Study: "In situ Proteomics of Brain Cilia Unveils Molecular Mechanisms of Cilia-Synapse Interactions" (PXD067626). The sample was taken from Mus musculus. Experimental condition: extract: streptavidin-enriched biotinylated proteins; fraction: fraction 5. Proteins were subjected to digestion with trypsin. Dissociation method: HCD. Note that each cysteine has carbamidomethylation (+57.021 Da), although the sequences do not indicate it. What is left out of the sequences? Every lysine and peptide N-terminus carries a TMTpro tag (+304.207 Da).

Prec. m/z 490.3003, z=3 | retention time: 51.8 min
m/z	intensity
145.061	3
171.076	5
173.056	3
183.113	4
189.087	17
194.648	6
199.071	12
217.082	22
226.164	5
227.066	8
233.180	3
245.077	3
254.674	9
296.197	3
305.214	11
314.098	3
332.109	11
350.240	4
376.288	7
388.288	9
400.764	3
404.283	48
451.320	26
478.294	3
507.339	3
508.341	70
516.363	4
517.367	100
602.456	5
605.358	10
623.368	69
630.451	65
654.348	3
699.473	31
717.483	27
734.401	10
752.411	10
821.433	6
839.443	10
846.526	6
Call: VLLSEDGK
Confidence: almost certain
Competing matches: none found
Calculated monoisotopic mass: 1467.8794 Da
Precursor error: -0.2 ppm
Cleavages seen: 7 of 7
Taxon: Mus musculus
Observed mass: 1467.879 Da
Order not shown by the fragments: none
Fragment assignments: 517.367 b2, 508.341 y2, 623.368 y3, 630.451 b3, 404.283 b1, 699.473 b4-18, 717.483 b4, 451.320 y1, 217.082 int(SE), 189.087 int(SE-28), 199.071 int(SE-18), 332.109 int(SED), 305.214 intact tag, 839.443 y5, 734.401 y4-18, 752.411 y4, 605.358 y3-18, 254.674 y2^2, 227.066 int(ED-18), 376.288 a1, 821.433 y5-18, 846.526 b5, 226.164 y1^2, 602.456 a3, 245.077 int(ED), 173.056 int(DG), 314.098 int(SED-18), 145.061 int(DG-28)